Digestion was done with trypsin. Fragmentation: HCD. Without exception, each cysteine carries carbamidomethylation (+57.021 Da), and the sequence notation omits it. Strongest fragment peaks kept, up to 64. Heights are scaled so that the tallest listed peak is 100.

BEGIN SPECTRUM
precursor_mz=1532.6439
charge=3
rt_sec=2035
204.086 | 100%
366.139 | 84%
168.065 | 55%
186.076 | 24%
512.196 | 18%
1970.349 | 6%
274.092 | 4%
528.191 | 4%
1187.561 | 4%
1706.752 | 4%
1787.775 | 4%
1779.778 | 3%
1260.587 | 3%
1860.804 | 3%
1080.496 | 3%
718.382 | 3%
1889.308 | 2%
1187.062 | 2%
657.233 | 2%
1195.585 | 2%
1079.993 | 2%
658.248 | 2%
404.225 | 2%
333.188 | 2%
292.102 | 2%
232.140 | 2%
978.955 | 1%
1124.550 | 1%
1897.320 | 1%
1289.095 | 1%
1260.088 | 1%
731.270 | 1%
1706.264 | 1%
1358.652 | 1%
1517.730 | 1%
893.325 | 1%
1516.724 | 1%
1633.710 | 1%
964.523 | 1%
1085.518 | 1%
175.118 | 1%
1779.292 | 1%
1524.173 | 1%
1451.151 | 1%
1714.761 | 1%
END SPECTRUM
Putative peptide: ITPNNN[Glycan:HexNAc5Hex6Fuc1NeuAc1]GTYACFVSNLATGR isolated at M+1
Assignment confidence: 0.90
Modifications: an N-glycan of composition HexNAc5Hex6Fuc1NeuAc1 on N6 | Chemical formula: C185H296N34O98S | Theoretical neutral mass: 4593.8944 Da | Intensity explained: 89% | Bonds covered: 10 of 19 | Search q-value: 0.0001
Peak labels: 168.065 is oxonium HexNAc-2H2O | 175.118 is y1 | 186.076 is oxonium HexNAc-H2O | 204.086 is oxonium HexNAc | 232.140 is y2 | 274.092 is oxonium NeuAc-H2O | 292.102 is oxonium NeuAc | 333.188 is y3 | 366.139 is oxonium HexHexNAc | 404.225 is y4 | 512.196 is oxonium HexHexNAcFuc | 528.191 is oxonium Hex2HexNAc | 657.233 is oxonium HexHexNAcNeuAc | 718.382 is y7 | 964.523 is y9 | 1085.518 is Y0++ | 1124.550 is y10 | 1187.062 is Y1++ | 1187.561 is Y1++ iso1 | 1195.585 is y11 | 1260.088 is Y1+Fuc++ | 1260.587 is Y1+Fuc++ iso1 | 1358.652 is y12 | 1516.724 is y14 | 1517.730 is y14 iso1